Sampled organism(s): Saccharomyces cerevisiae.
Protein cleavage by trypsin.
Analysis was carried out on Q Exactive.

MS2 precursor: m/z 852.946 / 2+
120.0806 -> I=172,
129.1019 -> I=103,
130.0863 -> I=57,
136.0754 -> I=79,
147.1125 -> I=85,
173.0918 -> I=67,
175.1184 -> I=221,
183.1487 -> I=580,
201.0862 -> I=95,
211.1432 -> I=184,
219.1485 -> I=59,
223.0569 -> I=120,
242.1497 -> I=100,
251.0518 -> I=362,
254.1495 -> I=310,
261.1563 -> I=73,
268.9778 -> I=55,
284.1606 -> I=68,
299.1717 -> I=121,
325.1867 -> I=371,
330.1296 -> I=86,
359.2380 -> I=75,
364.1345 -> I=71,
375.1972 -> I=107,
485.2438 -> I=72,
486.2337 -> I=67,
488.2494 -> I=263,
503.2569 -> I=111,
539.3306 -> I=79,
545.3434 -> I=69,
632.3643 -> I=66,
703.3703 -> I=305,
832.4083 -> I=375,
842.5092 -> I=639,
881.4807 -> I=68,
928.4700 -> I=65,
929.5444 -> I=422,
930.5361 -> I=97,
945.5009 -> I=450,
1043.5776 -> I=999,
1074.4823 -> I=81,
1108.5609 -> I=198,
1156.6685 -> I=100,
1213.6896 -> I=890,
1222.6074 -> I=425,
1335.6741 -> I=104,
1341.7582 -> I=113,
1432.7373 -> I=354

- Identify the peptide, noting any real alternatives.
  TC(mmts)IQGINSPLSSVALR (secure)

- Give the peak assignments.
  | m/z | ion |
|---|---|
| 175.1184 | y1 |
| 183.1487 | int(PL-CO) |
| 211.1432 | int(PL) |
| 223.0569 | a2 |
| 242.1497 | int(IQ) |
| 251.0518 | b2 |
| 299.1717 | int(IQG) |
| 359.2380 | y3 |
| 364.1345 | b3 |
| 545.3434 | y5 |
| 632.3643 | y6 |
| 842.5092 | y8 |
| 929.5444 | y9 |
| 1043.5776 | y10 |
| 1156.6685 | y11 |
| 1213.6896 | y12 |
| 1341.7582 | y13 |

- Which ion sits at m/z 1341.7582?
  m/z 1341.7582 = y13; the last 13 residues (QGINSPLSSVALR), charge 1+.

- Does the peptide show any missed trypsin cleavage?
  Zero.

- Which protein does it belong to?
  Nucleoporin NUP192 (NUP192, P47054), residues 1387 to 1402.